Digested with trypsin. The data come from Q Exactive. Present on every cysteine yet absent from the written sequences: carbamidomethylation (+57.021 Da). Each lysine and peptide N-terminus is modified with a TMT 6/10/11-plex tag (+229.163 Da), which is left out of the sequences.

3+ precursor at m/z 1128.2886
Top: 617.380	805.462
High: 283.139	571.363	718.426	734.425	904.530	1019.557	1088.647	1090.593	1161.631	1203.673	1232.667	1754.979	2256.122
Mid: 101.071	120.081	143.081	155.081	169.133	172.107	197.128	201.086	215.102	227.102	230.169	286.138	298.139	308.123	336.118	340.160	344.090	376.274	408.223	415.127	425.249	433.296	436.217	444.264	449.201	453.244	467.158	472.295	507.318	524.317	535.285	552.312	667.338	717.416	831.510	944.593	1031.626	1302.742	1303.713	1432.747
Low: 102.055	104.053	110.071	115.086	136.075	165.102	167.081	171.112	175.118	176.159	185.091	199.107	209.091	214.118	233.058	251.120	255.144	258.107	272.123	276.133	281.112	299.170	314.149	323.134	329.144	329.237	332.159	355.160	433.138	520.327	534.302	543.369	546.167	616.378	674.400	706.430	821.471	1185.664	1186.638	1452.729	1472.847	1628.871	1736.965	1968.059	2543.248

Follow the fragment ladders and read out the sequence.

Precursor at m/z 1128.2886 and 3+, hence neutral mass 3381.844 Da.

The y series goes from the C-terminus, and its starting value is water plus a proton (19.018):
y1 376.274: +357.256 = K(+229.16)
y2 433.296: +57.022 = G
y3 520.327: +87.031 = S
y4 617.380: +97.053 = P
y5 718.426: +101.046 = T
y6 831.510: +113.084 = L/I
y7 944.593: +113.083 = L/I
y8 1031.626: +87.033 = S
y9 1088.647: +57.021 = G
y10 1203.673: +115.026 = a mass that would fit D
y11 1302.742: +99.069 = V
y13 1472.847: +170.105 = a gap (could be A + V, or G + L/I, in either order)
y(n) 1754.979: +282.132 = a gap (residues unknown)
Gap from the last y ion to MH+: 1627.87 = a gap (residues unknown)

Reading from the N-terminal end, the b series starts at a proton (1.007):
b2 472.295: +471.288 = a gap (could be E + L/I, after taking off the terminal +229.16, in either order)
b3 571.363: +99.068 = V
b4 734.425: +163.062 = Y
b5 805.462: +71.037 = A
b6 904.530: +99.068 = V
b7 1019.557: +115.027 = D
b8 1090.593: +71.036 = A
b9 1161.631: +71.038 = A
b10 1232.667: +71.036 = A
b11 1303.713: +71.046 = A
b12 1432.747: +129.034 = E
b14 1628.871: +196.124 = a gap (could be P + V, in either order)

Partial sequence: [471.288 Da]VYAVDAAAAE[196.124 Da][282.132 Da][170.105 Da]V[115.026 Da]GSLLTPSGK. L is written for L/I.

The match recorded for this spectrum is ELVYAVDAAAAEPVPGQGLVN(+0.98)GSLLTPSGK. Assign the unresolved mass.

Gap 471.288 -> (+229.16)-EL (471.290)
Gap 196.124 -> PV (196.121)
Gap 282.132 -> PGQ (282.133)
Gap 170.105 -> GL (170.106)
Gap 115.026 -> N(+0.98) (115.027)
The whole peptide comes to 3381.844 Da, against 3381.844 measured.

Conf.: very high
Peak labels:
- 101.071: imm Q
- 102.055: imm E
- 115.086: AA-CO internal
- 136.075: imm Y
- 143.081: AA internal
- 155.081: PG internal
- 167.081: PS-H2O internal
- 169.133: PV-CO internal
- 171.112: AV internal
- 185.091: PS internal
- 197.128: PV internal
- 199.107: TP internal
- 201.086: AE internal
- 209.091: EP-H2O internal
- 214.118: AAA internal
- 215.102: VD internal
- 227.102: EP internal
- 230.169: tag ion
- 258.107: DAA internal
- 272.123: AAE internal
- 283.139: PGQ internal
- 286.138: AVD internal
- 298.139: AEP internal
- 299.170: QGL internal
- 329.144: DAAA internal
- 340.160: PGQG internal
- 376.274: y1
- 433.296: y2
- 449.201: YAVD internal
- 453.244: PGQGL internal
- 472.295: b2
- 520.327: y3
- 543.369: a3
- 552.312: PGQGLV internal
- 571.363: b3
- 617.380: y4
- 706.430: a4
- 718.426: y5
- 734.425: b4
- 805.462: b5
- 831.510: y6
- 904.530: b6
- 944.593: y7
- 1019.557: b7
- 1031.626: y8
- 1088.647: y9
- 1090.593: b8
- 1161.631: b9
- 1185.664: y10-H2O
- 1186.638: y10-NH3
- 1203.673: y10
- 1232.667: b10
- 1302.742: y11
- 1303.713: b11
- 1432.747: b12
- 1472.847: y13
- 1628.871: b14
- 1736.965: y16-H2O
- 1754.979: y16